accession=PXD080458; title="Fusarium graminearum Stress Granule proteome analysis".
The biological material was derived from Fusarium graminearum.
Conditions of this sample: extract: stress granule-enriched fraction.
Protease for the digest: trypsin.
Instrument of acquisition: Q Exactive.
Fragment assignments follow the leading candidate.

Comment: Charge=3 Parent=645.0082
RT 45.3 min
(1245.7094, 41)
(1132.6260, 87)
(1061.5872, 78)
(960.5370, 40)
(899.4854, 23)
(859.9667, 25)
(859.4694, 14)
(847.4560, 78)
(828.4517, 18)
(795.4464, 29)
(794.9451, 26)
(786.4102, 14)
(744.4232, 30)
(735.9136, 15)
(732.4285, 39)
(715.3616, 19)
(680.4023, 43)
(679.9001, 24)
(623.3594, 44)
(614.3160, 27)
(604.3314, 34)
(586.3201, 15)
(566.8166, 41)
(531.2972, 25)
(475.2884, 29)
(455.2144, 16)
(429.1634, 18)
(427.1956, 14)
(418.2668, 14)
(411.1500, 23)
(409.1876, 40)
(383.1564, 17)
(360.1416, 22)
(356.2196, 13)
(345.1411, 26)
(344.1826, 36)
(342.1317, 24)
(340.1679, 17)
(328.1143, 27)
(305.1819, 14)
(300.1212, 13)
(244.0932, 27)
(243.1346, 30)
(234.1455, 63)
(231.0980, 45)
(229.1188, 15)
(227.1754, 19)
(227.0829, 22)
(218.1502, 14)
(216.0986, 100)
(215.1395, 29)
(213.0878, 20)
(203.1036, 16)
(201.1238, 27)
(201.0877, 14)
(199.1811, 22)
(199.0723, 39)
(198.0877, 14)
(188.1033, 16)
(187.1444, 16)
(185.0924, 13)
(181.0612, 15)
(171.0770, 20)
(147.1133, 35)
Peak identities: 147.1133 is y1 +K | 234.1455 is y2 +S | 418.2668 is y4 +AI | 475.2884 is y5 +G | 604.3314 is y6 +E | 732.4285 is y7 +K | 847.4560 is y8 +D | 960.5370 is y9 +I | 1061.5872 is y10 +T | 531.2972 is y10^2 | 1132.6260 is y11 +A | 566.8166 is y11^2 | 1245.7094 is y12 +L | 623.3594 is y12^2 | 679.9001 is y13^2 +L | 744.4232 is y14^2 +E | 794.9451 is y15^2 +T | 859.4694 is y16^2 +E | 216.0986 is b2 +TN | 345.1411 is b3 +E | 201.1238 is y4-17^2 | 586.3201 is y6-18 | 735.9136 is y14-17^2 | 198.0877 is b2-18 | 199.0723 is b2-17 | 328.1143 is b3-17 | 429.1634 is b4-17 | 188.1033 is a2 | 187.1444 is internal TI-28 | 199.1811 is internal LL-28 | 203.1036 is internal ET-28 | 213.0878 is internal ET-18 | 215.1395 is internal TI | 227.1754 is internal LL | 229.1188 is internal ID | 231.0980 is internal ET | 243.1346 is internal EL | 244.0932 is internal NE | 342.1317 is internal ETE-18 | 344.1826 is internal TEL | 356.2196 is internal ELL | 360.1416 is internal ETE | 795.4464 is y15^2 iso1 | 859.9667 is y16^2 iso1
Top hit: TNETELLATIDKEGAISK
Estimated probability: 99%
Modifications: none
Theoretical neutral mass: 1932.0052 Da
Precursor mass error: -1.2 ppm
Intensity explained: 78%
Cleavages seen: 15 of 17
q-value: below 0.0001
Order not shown by the fragments: T1-N2, A15-I16